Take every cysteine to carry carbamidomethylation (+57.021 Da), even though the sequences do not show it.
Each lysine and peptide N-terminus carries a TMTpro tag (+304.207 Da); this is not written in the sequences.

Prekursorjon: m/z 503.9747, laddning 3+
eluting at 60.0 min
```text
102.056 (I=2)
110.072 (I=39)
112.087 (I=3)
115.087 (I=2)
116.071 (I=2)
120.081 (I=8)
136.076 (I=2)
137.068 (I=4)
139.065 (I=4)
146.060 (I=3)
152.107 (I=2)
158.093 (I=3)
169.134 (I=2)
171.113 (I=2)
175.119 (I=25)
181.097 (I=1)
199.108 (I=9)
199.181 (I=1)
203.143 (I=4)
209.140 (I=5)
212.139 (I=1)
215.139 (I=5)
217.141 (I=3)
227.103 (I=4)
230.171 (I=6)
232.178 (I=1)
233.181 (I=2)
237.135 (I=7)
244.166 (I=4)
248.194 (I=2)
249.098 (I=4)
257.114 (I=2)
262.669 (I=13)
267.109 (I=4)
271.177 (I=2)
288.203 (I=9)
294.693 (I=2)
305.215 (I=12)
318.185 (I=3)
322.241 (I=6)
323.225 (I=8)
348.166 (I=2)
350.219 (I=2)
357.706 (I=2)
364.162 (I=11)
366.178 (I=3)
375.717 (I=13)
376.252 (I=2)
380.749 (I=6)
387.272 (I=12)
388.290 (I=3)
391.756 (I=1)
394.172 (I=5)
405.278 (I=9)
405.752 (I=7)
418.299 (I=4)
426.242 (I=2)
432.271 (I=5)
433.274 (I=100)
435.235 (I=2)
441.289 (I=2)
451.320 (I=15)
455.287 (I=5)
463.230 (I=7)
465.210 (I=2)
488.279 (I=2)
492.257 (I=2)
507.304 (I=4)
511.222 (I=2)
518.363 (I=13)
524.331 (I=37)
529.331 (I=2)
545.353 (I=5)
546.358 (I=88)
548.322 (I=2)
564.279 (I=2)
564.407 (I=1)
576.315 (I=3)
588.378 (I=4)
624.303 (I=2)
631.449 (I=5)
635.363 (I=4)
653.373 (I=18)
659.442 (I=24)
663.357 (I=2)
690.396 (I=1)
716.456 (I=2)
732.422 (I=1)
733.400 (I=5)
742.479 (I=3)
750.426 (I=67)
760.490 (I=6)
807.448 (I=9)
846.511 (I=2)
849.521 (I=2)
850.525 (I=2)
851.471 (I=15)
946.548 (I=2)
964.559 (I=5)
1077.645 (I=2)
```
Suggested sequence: QLLTPEHVLR, probability 0.99
PTMs: only the fixed ones
Elemental formula: C62[13C]7H117N17[15N]2O18
Intensity explained: 78%
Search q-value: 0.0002
Species: Homo sapiens
Stretches of unproven order: none
Interpreted peaks: immonium E = 102.056 | immonium H = 110.072 | immonium R-NH3 = 112.087 | y1-NH3 = 158.093 | internal TP-CO = 171.113 | y1 = 175.119 | internal TP-H2O = 181.097 | internal TP = 199.108 | internal HV-CO = 209.140 | internal LT = 215.139 | internal PE = 227.103 | internal HV = 237.135 | internal EH-H2O = 249.098 | y4++ = 262.669 | internal EH = 267.109 | y2-NH3 = 271.177 | y2 = 288.203 | whole tag = 305.215 | y5-H2O++ = 318.185 | internal EHV-H2O = 348.166 | internal HVL = 350.219 | internal PEH = 364.162 | internal EHV = 366.178 | y6++ = 375.717 | y3 = 387.272 | a1 = 405.278 | y7++ = 426.242 | b1 = 433.274 | internal PEHV = 463.230 | internal TPEH = 465.210 | y4-NH3 = 507.304 | a2 = 518.363 | y4 = 524.331 | b2-NH3 = 529.331 | b2 = 546.358 | internal PEHVL = 576.315 | a3 = 631.449 | y5-H2O = 635.363 | y5 = 653.373 | b3 = 659.442 | y6-H2O = 732.422 | y6-NH3 = 733.400 | b4-H2O = 742.479 | y6 = 750.426 | b4 = 760.490 | y7 = 851.471 | y8-H2O = 946.548 | y8 = 964.559 | y9 = 1077.645

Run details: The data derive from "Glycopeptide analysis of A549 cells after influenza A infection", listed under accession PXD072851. Sample details: organism: Homo sapiens; influenza A virus; strain: A549; material: cells; fraction: F13. The enzyme used for digestion was trypsin. Fragmentation type: HCD.